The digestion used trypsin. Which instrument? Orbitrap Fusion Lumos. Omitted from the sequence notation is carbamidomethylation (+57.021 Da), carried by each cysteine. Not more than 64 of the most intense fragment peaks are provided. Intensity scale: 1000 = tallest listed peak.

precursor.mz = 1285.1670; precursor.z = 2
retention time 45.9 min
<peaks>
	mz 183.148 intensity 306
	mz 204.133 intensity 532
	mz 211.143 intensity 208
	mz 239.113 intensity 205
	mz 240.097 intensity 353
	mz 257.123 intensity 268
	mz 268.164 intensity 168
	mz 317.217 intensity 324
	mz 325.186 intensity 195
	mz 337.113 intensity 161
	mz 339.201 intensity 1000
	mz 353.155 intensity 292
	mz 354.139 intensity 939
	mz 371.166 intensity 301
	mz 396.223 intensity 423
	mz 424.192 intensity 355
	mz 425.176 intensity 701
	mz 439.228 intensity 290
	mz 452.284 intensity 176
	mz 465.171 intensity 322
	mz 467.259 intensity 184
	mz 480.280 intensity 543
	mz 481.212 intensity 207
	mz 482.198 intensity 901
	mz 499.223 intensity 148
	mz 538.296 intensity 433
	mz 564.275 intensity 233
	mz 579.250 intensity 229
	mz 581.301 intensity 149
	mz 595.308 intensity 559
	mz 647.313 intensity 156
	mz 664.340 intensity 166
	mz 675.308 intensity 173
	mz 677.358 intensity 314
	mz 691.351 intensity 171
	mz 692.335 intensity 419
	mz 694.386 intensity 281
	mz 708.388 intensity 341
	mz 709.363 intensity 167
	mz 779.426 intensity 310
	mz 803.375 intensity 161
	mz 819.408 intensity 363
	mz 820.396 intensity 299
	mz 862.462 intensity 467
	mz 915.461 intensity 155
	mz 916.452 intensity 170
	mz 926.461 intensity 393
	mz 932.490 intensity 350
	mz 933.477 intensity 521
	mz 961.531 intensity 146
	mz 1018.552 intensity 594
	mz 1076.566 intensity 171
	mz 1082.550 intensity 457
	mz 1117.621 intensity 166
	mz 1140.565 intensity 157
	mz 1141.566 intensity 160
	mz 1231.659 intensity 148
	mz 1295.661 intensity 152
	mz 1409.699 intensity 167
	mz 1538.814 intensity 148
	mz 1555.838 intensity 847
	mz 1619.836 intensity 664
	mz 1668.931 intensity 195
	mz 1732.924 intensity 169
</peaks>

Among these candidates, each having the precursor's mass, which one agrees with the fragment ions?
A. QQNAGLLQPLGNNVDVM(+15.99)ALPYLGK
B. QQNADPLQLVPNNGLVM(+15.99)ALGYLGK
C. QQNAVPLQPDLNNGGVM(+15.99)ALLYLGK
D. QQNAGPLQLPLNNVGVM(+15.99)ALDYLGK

D, i.e. QQNAGPLQLPLNNVGVM(+15.99)ALDYLGK.

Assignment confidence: 0.99
What each peak is:
| m/z | ion |
|---|---|
| 339.201 | PLQ internal |
| 354.139 | b3-NH3 |
| 482.198 | b5-NH3 |
| 1555.838 | y15-CH4SO |
| 425.176 | b4-NH3 |
| 1619.836 | y15 |
| 1018.552 | y10-CH4SO |
| 595.308 | y5 |
| 480.280 | y4 |
| 204.133 | y2 |
| 933.477 | b9-NH3 |
| 862.462 | y8-CH4SO |
| 1082.550 | y10 |
| 538.296 | PLNNV internal |
| 396.223 | GPLQ internal |
| 692.335 | b7-NH3 |
| 926.461 | y8 |
| 819.408 | b8-H2O |
| 424.192 | b4-H2O |
| 240.097 | b2-NH3 |
| 932.490 | b9-H2O |
| 708.388 | y6 |
| 317.217 | y3 |
| 779.426 | y7 |
| 183.148 | PL-CO internal |
| 371.166 | b3 |
| 820.396 | b8-NH3 |
| 353.155 | b3-H2O |
| 439.228 | PLNN internal |
| 257.123 | b2 |
| 579.250 | b6-NH3 |
| 211.143 | PL internal |
| 481.212 | b5-H2O |
| 239.113 | b2-H2O |
| 325.186 | PLN internal |
| 1668.931 | y16-CH4SO |
| 452.284 | PLQL internal |
| 691.351 | b7-H2O |
| 1732.924 | y16 |
| 268.164 | GPL internal |
| 709.363 | b7 |
| 1409.699 | y13 |
| 1117.621 | y11-CH4SO |
| 1295.661 | y12 |
| 499.223 | b5 |
| 1231.659 | y12-CH4SO |
| 961.531 | y9-CH4SO |